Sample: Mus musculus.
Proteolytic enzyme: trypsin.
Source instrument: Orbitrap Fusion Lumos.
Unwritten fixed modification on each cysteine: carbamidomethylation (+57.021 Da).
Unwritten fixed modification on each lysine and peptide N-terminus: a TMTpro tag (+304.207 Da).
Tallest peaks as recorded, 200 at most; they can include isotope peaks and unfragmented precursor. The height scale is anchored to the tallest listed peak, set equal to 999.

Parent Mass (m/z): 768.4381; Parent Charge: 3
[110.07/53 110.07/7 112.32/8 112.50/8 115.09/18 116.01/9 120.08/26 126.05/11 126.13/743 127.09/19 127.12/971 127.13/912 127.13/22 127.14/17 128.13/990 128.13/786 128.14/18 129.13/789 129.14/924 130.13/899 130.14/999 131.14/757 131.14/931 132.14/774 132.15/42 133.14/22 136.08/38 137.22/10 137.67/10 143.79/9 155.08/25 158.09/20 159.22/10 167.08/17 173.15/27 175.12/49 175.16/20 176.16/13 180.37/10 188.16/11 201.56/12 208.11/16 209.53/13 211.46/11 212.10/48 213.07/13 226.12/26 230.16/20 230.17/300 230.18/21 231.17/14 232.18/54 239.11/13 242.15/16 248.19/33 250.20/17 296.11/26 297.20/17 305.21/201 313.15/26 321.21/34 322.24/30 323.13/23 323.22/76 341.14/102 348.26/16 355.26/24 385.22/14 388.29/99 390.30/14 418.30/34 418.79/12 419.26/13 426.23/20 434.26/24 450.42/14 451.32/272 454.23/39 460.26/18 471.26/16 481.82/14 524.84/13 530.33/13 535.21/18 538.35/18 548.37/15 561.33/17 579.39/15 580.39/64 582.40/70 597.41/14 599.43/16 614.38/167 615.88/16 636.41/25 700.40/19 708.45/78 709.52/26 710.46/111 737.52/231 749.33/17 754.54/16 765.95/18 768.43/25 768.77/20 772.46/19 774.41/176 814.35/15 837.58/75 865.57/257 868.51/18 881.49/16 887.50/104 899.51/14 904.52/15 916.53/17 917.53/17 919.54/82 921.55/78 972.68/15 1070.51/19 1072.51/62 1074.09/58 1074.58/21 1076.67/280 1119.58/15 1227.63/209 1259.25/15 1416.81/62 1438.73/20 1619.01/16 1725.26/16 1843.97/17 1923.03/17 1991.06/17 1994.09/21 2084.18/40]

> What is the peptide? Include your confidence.
KQPNPGGELCYK (99%)

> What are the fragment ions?
451.32  y1 +K
614.38  y2 +Y
774.41  y3 +C
887.50  y4 +L
1227.63  y8
1438.73  y10 +PN
737.52  b1 +K
865.57  b2 +Q
481.82  b3++ +P
1076.67  b4 +N
615.88  b6++ +PG
1416.81  b8 +GE
530.33  b4-NH3++
700.40  b8-NH3++
709.52  a1
837.58  a2
127.09  internal PG-CO
155.08  internal PG
212.10  internal PN
226.12  internal QP
341.14  internal PGGE
454.23  internal PGGEL
136.08  Y immonium
305.21  whole tag
126.13  reporter ion
127.12  reporter ion
127.13  reporter ion
127.13  reporter ion
127.14  reporter ion
128.13  reporter ion
128.13  reporter ion
128.14  reporter ion
129.13  reporter ion
129.14  reporter ion
130.13  reporter ion
130.14  reporter ion
131.14  reporter ion
131.14  reporter ion
132.14  reporter ion
132.15  reporter ion
133.14  reporter ion